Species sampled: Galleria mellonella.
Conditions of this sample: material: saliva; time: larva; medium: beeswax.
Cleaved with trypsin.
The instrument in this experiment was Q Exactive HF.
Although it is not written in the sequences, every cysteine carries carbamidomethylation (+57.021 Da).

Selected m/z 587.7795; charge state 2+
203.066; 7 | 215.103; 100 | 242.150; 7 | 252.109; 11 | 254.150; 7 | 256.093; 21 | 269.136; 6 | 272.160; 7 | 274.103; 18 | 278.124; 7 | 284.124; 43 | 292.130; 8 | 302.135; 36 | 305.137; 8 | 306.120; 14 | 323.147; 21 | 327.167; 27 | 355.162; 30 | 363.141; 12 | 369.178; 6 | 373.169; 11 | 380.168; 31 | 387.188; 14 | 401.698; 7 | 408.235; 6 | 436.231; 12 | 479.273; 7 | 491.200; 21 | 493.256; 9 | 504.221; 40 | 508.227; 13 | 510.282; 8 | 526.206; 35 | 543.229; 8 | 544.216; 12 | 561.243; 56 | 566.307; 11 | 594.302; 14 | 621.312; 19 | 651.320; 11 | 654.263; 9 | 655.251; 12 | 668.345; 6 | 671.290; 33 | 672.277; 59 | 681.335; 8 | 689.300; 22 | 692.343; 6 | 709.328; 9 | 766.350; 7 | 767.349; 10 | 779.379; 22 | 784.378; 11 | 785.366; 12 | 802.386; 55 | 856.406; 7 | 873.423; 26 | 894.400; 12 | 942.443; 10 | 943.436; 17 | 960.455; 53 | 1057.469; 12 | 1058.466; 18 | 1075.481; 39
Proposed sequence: VDSALQGHGQY
Confidence in the match: secure
Competing matches: none found
Elemental formula: C50H75N15O18
Theoretical neutral mass: 1173.5415 Da
Explained intensity: 66%
Bond coverage: 7 of 10
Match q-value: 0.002
Neutral mass: 1173.544 Da
Cleavage: one end was not made by the enzyme
Explained peaks: 215.10 b_2; 672.28 y_6-17; 561.24 y_5; 802.39 y_7; 960.46 y_9; 284.12 b_3-18; 504.22 y_4; 1075.48 y_10; 302.14 b_3; 380.17 int. QGHG; 355.16 b_4-18; 873.42 y_8; 689.30 y_6; 323.15 int. QGH; 256.09 int. DSA-18; 274.10 int. DSA; 943.44 y_9-17; 387.19 int. DSAL; 1057.47 y_10-18; 436.23 int. LQGH; 544.22 y_5-17; 785.37 y_7-17; 252.11 int. GHG; 373.17 b_4; 942.44 y_9-18; 292.13 y_2-18; 242.15 int. LQ; 272.16 int. SAL; 254.15 int. SAL-18; 203.07 int. DS; 401.70 y_7^2